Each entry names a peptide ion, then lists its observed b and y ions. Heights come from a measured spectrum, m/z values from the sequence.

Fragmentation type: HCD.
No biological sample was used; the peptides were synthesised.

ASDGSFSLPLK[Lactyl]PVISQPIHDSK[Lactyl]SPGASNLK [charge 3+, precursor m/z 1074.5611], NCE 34
-----
147.113=15 y(1)
331.125=6 b(4)
374.240=14 y(3)
418.157=10 b(5)
461.272=21 y(4)
565.225=8 b(6)
589.330=7 y(6)
656.828=10 y(12) 2+
686.383=66 y(7)
761.897=11 y(14) 2+
765.341=7 b(8)
773.415=27 y(8)
869.442=12 y(16) 2+
925.984=13 y(17) 2+
973.531=7 y(9)
1024.045=100 y(19) 2+
1024.047=100 b(19) 2+
1060.563=28 y(10)
1124.103=31 y(20) 2+
1175.590=21 y(11)
1175.594=21 b(11)
1229.171=80 y(22) 2+
1285.713=14 y(23) 2+
1312.649=28 y(12)
1371.715=51 b(13)
1425.733=7 y(13)
1522.786=70 y(14)
1737.877=26 y(16)
1850.961=10 y(17)
-----

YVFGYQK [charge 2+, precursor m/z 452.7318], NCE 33
-----
147.113=14 y(1)
263.139=19 b(2)
275.171=27 y(2)
438.235=18 y(3)
495.256=38 y(4)
642.325=100 y(5)
741.393=18 y(6)
-----

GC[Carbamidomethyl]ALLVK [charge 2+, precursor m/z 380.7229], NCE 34
-----
147.113=100 y(1)
218.059=36 b(2)
246.181=83 y(2)
289.096=25 b(3)
359.265=35 y(3)
472.349=26 y(4)
543.386=54 y(5)
-----

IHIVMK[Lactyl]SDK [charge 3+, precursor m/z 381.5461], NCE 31
-----
147.113=57 y(1)
251.150=70 b(2)
262.140=29 y(2)
275.148=7 y(4) 2+
340.668=7 y(5) 2+
349.172=91 y(3)
364.234=100 b(3)
463.303=57 b(4)
515.273=8 y(8) 2+
549.288=79 y(4)
594.343=12 b(5)
680.328=13 y(5)
779.397=3 y(6)
-----

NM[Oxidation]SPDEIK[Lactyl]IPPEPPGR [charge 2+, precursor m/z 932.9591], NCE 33
-----
175.119=16 y(1)
232.140=4 y(2)
262.086=14 b(2)
349.118=8 b(3)
426.246=52 y(4)
749.394=100 y(7)
862.478=13 y(8)
1062.594=8 y(9)
1516.801=7 y(13)
-----

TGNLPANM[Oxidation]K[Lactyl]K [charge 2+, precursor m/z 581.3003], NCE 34
-----
147.113=5 y(1)
159.076=11 b(2)
273.119=80 b(3)
347.229=5 y(2)
386.203=9 b(4)
388.702=14 y(6) 2+
494.264=5 y(3)
608.307=6 y(4)
679.344=9 y(5)
776.397=100 y(6)
889.481=5 y(7)
-----

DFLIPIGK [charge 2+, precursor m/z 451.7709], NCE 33
-----
147.113=5 y(1)
204.134=40 y(2)
207.639=4 y(4) 2+
263.103=48 b(2)
317.218=8 y(3)
376.187=6 b(3)
414.271=100 y(4)
527.355=20 y(5)
640.439=15 y(6)
-----

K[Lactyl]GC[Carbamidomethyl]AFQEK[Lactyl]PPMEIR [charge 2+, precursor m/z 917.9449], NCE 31
-----
175.119=100 y(1)
258.145=75 b(2)
288.203=30 y(2)
418.175=7 b(3)
548.286=4 y(4)
645.339=6 y(5)
709.361=3 y(11) 2+
742.392=66 y(6)
764.340=2 b(6)
830.889=16 b(13) 2+
893.382=1 b(7)
942.508=28 y(7)
1071.550=19 y(8)
1190.551=5 b(9)
1199.609=17 y(9)
1287.604=4 b(10)
1346.677=51 y(10)
1417.714=6 y(11)
1634.766=2 y(13)
-----

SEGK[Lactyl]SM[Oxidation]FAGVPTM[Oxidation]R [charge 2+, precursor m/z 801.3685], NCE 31
-----
175.119=25 y(1)
217.082=13 b(2)
274.103=5 b(3)
474.219=15 b(4)
492.211=2 b(9) 2+
520.255=100 y(4)
590.271=1 b(11) 2+
619.323=8 y(5)
676.345=27 y(6)
747.382=17 y(7)
894.450=14 y(8)
926.392=2 b(8)
983.414=1 b(9)
1041.486=7 y(9)
1082.482=3 b(10)
1128.518=17 y(10)
1179.535=2 b(11)
1385.655=1 y(12)
-----

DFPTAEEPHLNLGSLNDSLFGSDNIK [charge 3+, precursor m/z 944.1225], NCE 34
-----
147.113=34 y(1)
263.103=29 b(2)
633.320=46 y(6)
780.389=100 y(7)
980.505=64 y(9)
1095.532=30 y(10)
-----